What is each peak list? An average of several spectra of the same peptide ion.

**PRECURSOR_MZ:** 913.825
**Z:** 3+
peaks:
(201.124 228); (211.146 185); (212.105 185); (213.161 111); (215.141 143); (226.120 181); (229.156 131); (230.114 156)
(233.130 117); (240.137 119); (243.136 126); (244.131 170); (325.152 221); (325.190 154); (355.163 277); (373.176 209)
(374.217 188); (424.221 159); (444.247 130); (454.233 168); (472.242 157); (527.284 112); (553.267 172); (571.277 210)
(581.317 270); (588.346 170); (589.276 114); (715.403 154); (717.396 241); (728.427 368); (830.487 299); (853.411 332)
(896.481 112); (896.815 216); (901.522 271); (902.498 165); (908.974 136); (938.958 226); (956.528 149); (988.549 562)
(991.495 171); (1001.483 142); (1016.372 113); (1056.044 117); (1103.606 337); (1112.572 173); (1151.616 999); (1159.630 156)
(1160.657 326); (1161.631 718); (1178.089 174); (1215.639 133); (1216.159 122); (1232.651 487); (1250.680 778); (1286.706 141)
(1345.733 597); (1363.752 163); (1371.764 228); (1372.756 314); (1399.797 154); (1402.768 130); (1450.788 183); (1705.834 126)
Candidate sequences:
1. ILM(+15.99)VDGKKSTAESIVYSALETLAQR, 0.90
Modified residues: oxidation on M3
Source protein: Small ribosomal subunit protein uS7 (rpsG, P02359)
Residues the ladder does not order: I1-M3, V4-K8, T10-A11, Y16-A18, T21-R25
Ion assignments:
b3: 374.217
y5: 588.346
y6: 717.396
y7: 830.487
b8: 901.522
b9: 988.549
y10: 1151.616
b11: 1160.657
y11-H2O: 1232.651
y11: 1250.680
y12-H2O: 1345.733
y12: 1363.752
y13: 1450.788

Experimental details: organism=Escherichia coli. Fragmented by HCD.